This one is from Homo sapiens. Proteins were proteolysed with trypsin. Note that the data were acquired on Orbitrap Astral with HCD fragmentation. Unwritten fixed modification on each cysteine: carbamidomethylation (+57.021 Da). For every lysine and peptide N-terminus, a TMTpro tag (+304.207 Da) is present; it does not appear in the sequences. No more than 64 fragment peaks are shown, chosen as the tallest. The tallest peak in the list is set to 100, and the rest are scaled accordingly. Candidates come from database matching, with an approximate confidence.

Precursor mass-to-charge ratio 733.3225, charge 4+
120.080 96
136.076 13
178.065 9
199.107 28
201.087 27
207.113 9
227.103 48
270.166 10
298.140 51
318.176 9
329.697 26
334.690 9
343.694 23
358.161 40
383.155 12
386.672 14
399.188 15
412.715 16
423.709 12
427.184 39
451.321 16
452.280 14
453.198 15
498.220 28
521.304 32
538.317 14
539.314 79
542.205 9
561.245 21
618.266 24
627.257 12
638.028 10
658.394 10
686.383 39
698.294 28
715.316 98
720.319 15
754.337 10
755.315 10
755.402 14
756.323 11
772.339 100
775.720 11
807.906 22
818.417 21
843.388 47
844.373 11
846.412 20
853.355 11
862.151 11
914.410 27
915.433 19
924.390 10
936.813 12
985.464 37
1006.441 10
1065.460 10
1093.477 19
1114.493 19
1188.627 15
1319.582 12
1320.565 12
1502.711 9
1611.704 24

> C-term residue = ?
That is arginine (R).

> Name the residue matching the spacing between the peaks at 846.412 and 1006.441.
Observed 160.029, residue mass 160.031, matched to cysteine (C) with carbamidomethylation.

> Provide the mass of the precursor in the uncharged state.
2929.261 Da, obtained as 4 × (m/z − 1.00728).

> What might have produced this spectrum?
FSFCCSPEPEAEAEAAAGPGPCER 0.99

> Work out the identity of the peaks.
120.080,imm F
199.107,int(PE-CO)
201.087,int(EA)
227.103,int(PE)
298.140,int(PEA)
358.161,y6^2
386.672,y7^2
427.184,int(EPEA)
452.280,b1
453.198,int(PEPE)
498.220,int(PEAEA)
521.304,b2-H2O
539.314,b2
561.245,y4
618.266,y5
627.257,int(PEAEAE)
658.394,a3
686.383,b3
698.294,y6-NH3
715.316,y6
754.337,y7-H2O
755.315,y7-NH3
772.339,y7
818.417,a4
846.412,b4
914.410,y9
1006.441,b5
1093.477,b6
1114.493,y11
1319.582,b8
1611.704,y16

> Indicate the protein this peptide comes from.
Sequestosome-1 (SQSTM1, Q13501), residues 23 to 46.

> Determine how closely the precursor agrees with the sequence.
Calc. m/z 733.3233, error -1.1 ppm.